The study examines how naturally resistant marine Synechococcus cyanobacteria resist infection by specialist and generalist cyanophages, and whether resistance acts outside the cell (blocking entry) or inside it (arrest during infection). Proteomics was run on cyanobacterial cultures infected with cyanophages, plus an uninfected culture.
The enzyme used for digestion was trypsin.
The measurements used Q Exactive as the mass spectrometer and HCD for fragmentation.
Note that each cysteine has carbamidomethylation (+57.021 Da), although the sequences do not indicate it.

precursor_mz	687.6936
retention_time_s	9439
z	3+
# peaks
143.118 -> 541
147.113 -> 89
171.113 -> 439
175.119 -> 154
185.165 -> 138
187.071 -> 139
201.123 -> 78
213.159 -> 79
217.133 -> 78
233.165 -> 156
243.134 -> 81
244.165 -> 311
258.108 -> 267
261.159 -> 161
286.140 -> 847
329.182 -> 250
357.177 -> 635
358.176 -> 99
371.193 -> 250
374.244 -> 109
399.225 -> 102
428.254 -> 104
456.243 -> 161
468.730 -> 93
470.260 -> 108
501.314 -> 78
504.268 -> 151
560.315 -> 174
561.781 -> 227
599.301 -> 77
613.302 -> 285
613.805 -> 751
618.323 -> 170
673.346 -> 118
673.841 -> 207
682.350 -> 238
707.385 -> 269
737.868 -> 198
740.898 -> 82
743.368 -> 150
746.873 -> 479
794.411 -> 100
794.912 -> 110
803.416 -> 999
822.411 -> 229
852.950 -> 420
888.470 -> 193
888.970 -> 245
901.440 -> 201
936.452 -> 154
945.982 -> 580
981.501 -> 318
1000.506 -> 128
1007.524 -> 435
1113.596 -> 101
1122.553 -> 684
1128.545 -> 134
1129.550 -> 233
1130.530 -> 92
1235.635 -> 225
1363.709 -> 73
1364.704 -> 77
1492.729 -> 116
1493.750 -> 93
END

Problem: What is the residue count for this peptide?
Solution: A total of 20 residues.

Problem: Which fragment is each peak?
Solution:
a2	143.12
b2	171.11
y1	175.12
int. VI-CO	185.17
int. AD	187.07
int. VI	213.16
int. IE	243.13
int. EQ	258.11
b3	286.14
a4	329.18
b4	357.18
int. IEQ	371.19
int. DAVI	399.23
a5	428.25
b5	456.24
int. VIEQ	470.26
y10++	504.27
y6	560.32
y11++	561.78
y12++	618.32
y13-H2O++	673.35
y13-NH3++	673.84
y13++	682.35
y7	707.39
y14-H2O++	737.87
y14++	746.87
y15-H2O++	794.41
y15-H2O++ isotope	794.91
y15++	803.42
y8	822.41
y16++	852.95
y17++	888.47
y17++ isotope	888.97
y18++	945.98
y19++	981.50
y10	1007.52
y11	1122.55
y12	1235.64
y13	1363.71
y13 isotope	1364.70
y14	1492.73

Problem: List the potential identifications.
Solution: VADAVIEQLN(deam)GKDFGGSALR
Est. probability: 0.99

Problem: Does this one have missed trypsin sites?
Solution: 1: after K12.